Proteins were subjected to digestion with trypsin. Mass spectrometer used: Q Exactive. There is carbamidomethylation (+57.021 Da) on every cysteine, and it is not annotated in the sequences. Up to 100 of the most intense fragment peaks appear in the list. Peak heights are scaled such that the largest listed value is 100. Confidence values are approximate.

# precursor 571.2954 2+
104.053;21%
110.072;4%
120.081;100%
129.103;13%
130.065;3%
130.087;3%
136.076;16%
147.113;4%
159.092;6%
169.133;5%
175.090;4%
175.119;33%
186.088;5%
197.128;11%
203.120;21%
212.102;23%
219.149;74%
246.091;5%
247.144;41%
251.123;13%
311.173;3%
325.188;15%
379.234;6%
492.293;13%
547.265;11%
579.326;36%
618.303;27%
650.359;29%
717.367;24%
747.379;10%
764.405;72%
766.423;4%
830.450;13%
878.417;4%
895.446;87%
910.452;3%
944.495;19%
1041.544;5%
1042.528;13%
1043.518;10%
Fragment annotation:
mz,ion
175.119,y1
492.293,y4
579.326,y5
650.359,y6
764.405,y7
895.446,y8
247.144,b2
747.379,y7-NH3
878.417,y8-NH3
219.149,a2
186.088,int NA
246.091,int MN
104.053,immonium M
120.081,immonium F
Candidates, best first: {"VFMNASGFLR": 0.99}
Calculated monoisotopic mass: 1140.5750 Da | Error: +1.1 ppm | Residues whose order the peaks leave open: V1-F2, G7-L9